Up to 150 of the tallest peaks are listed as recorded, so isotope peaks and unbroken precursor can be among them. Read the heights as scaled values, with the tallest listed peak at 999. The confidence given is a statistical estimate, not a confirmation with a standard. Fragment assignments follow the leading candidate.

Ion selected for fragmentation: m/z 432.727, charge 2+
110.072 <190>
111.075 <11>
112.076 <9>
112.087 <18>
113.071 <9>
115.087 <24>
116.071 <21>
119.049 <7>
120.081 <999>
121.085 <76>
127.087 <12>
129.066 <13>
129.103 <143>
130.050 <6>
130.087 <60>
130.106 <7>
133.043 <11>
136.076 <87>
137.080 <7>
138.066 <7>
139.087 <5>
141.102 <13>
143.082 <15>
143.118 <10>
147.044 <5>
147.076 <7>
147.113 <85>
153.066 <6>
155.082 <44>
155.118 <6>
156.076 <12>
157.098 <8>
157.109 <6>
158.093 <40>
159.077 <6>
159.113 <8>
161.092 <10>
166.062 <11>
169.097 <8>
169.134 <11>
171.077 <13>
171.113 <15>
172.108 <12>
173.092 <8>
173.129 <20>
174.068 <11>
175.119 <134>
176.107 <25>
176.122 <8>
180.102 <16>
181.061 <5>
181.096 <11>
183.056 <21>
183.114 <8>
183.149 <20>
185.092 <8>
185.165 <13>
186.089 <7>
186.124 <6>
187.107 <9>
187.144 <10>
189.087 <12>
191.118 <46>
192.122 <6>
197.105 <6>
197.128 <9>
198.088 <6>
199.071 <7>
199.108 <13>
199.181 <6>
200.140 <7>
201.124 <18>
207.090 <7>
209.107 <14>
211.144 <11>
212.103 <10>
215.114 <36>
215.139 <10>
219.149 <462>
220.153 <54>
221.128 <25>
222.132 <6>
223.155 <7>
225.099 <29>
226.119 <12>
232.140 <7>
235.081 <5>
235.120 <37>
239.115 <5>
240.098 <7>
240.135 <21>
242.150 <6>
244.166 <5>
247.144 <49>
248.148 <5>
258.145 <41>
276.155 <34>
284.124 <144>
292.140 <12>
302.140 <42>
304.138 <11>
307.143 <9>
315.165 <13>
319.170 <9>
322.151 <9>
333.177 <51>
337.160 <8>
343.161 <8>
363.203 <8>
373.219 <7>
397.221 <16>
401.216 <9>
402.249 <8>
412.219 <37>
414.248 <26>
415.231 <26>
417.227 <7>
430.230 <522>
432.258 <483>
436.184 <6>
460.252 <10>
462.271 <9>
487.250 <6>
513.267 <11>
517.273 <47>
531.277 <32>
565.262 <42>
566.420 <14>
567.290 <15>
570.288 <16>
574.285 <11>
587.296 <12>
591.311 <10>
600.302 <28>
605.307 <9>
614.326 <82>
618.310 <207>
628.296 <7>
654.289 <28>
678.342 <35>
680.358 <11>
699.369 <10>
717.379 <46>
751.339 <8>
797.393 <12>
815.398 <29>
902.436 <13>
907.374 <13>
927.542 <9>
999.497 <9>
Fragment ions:
120.081: immonium F
430.230: y4
219.149: a2
618.310: y6
284.124: internal PGE
129.103: y1-18
147.113: y1
121.085: immonium F 13C
130.087: y1-17
220.153: a2 13C
333.177: y3
247.144: b2
717.379: y7
155.082: internal PG
258.145: y2-18
412.219: y4-18
276.155: y2
531.277: y5
600.302: y6-18
171.113: internal TP-28
171.077: internal ST-18
199.108: internal TP
315.165: y3-18
189.087: internal ST
127.087: internal PG-28
181.096: internal TP-18
513.267: y5-18
161.092: internal ST-28
699.369: y7-18
187.107: internal VS
169.097: internal VS-18
343.161: internal STPG
159.113: internal VS-28
130.106: y1-18 13C
248.148: b2 13C
Candidates:
  FVSTPGEK | very strong
Explained intensity: 57%
Cleavages seen: 7 of 7

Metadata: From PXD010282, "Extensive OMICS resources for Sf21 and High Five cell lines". Organisms in this study: Spodoptera frugiperda and Trichoplusia ni. Experimental condition: strain: Sf21; material: cells; extract: tryptic peptides, high pH reversed-phase prefractionated; method: MaxQuant Andromeda peak list, HCD FTMS. The digest was prepared with trypsin. Fragments with a clear isotope pattern were recalculated as singly charged ions.